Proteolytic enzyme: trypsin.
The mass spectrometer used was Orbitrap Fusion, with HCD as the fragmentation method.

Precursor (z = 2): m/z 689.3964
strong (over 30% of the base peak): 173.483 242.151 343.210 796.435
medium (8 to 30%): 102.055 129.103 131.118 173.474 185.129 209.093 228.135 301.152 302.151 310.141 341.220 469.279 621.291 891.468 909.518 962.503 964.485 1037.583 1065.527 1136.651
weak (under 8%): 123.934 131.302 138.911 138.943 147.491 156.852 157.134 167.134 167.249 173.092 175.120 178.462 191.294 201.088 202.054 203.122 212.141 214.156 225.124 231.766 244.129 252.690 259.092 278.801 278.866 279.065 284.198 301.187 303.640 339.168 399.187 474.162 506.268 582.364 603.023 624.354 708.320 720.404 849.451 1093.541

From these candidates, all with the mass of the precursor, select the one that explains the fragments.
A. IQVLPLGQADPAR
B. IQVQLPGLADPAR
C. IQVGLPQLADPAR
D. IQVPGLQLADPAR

B, which is IQVQLPGLADPAR.

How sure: near certain, 99%
Fragment annotation: 157.134 is int(LA-CO), 175.120 is y1, 185.129 is int(LA), 214.156 is a2, 225.124 is b2-NH3, 228.135 is int(QV), 242.151 is b2, 341.220 is b3, 343.210 is y3, 469.279 is b4, 582.364 is b5, 624.354 is y6-H2O, 796.435 is y8, 909.518 is y9, 1037.583 is y10, 1136.651 is y11